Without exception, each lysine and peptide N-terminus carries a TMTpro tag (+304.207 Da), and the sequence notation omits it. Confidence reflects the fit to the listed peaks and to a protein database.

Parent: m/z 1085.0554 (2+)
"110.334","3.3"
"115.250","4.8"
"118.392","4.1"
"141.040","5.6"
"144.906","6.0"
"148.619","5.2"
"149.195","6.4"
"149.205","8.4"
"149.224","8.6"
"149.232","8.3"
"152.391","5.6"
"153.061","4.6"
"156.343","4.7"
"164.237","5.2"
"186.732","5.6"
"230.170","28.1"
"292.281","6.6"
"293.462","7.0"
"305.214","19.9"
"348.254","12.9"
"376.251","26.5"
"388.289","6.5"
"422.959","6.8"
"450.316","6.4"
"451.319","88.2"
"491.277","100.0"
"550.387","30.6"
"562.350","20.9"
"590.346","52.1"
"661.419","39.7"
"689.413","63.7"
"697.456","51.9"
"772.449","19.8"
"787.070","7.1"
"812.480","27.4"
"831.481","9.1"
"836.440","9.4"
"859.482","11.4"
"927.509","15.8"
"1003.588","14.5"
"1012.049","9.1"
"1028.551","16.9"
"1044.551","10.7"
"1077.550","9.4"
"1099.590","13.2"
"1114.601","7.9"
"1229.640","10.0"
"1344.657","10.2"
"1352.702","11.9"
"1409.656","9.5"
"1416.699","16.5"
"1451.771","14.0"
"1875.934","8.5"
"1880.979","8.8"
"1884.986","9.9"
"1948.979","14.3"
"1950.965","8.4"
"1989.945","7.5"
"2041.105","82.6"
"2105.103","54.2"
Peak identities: 491.277 = b2, 451.319 = y1, 689.413 = b4, 590.346 = b3, 697.456 = y3, 661.419 = a4, 550.387 = y2, 812.480 = y4, 376.251 = b1, 562.350 = a3, 305.214 = cleaved tag, 772.449 = b5-CH4SO, 1028.551 = y6, 1416.699 = y10-CH4SO, 927.509 = y5, 1099.590 = y7, 348.254 = a1, 859.482 = b6-CH4SO, 1077.550 = b8-CH4SO
Best match: ADVVM(+15.99)SM(+15.99)ATDDFVK (99%)
Mods: oxidation on M5 and oxidation on M7
Monoisotopic mass: 2168.0990 Da
Protein's organism: Mus musculus
Neutral mass: 2168.096 Da

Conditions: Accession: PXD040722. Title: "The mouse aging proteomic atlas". The sample was prepared from Mus musculus. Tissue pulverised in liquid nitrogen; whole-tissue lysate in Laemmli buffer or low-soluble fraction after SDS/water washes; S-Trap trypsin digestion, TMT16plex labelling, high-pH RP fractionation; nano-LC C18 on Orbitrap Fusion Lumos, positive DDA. The sample: strain: C57BL/6J; genotype: wild type; mixed in run: ages 6, 15, 24 and 30 months. Proteins were proteolysed with trypsin. Which instrument? Orbitrap Fusion Lumos.